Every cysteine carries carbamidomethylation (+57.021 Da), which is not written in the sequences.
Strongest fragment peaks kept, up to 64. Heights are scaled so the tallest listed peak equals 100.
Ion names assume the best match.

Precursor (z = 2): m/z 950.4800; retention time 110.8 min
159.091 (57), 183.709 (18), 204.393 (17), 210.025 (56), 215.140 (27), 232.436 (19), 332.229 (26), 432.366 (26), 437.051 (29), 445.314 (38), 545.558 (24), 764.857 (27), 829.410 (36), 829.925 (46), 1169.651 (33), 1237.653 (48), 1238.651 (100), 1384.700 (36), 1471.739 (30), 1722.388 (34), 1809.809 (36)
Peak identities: y3 (332.229) | y4 (445.314) | y13 (1237.653) | y14 (1384.700) | y15 (1471.739) | y16++ (829.410) | a2 (215.140) | W immonium (159.091)
Interpretation: EIWSFGSGYGGNSLLGKK (confidence 0.45); EIWSFGSGYGGNSILGKK (confidence 0.45)
Neutral mass: 1898.945 Da

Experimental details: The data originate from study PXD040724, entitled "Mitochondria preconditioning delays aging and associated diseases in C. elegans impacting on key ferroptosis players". Organism(s): Caenorhabditis elegans. Conditions of this sample: material: whole worms; extract: tryptic digest of worm lysate. Enzymatic digestion was performed using trypsin. The experiment used Q Exactive as its mass spectrometer.